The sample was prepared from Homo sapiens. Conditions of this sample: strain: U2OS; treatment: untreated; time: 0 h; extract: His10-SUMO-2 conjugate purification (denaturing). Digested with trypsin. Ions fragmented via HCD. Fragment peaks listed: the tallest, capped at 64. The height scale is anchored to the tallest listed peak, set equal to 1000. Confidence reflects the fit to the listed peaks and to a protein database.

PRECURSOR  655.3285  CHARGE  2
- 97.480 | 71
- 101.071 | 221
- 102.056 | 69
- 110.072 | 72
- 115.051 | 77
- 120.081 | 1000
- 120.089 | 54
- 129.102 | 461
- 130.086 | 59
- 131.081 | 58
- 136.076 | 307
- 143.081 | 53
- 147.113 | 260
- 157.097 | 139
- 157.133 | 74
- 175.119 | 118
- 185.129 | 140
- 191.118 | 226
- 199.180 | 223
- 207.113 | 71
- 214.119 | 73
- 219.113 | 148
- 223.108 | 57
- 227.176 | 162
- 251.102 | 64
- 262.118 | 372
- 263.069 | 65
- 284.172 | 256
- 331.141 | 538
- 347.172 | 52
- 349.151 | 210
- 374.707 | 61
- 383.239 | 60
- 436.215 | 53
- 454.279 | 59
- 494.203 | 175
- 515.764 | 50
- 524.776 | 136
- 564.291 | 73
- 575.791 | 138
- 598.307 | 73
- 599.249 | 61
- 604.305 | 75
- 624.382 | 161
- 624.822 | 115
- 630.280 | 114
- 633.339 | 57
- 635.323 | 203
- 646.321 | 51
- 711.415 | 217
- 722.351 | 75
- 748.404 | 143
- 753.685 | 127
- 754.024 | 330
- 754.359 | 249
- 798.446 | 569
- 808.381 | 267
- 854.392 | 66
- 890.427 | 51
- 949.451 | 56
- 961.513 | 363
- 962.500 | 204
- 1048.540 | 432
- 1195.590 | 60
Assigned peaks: 110.07 (imm(H)), 115.05 (b1), 120.08 (imm(F)), 129.10 (y1-H2O), 130.09 (y1-NH3), 136.08 (imm(Y)), 147.11 (y1), 157.13 (internal-LA-CO), 185.13 (internal-LA), 223.11 (internal-SY-CO), 251.10 (internal-SY), 262.12 (b2), 284.17 (y2), 331.14 (b3-H2O), 349.15 (b3), 383.24 (y3), 454.28 (y4), 494.20 (b4-H2O), 515.76 (y10-H2O++), 524.78 (y10++), 598.31 (y11++), 599.25 (b5), 624.38 (y6), 646.32 (precursor-H2O++), 711.42 (y7), 798.45 (y8), 961.51 (y9), 1048.54 (y10)
Possible sequences: {"(+43.01)-AFSYSSGLAVHK": 0.99}
Modifications: carbamylation on the N-terminus
Molecular formula: C59H88N16O18
Mass error: -2.9 ppm
Matched intensity: 60%
Protein: Zinc finger protein 62 homolog (ZFP62, Q8NB50)
Precursor neutral mass: 1308.642 Da
Residues whose order the peaks leave open: G7-L8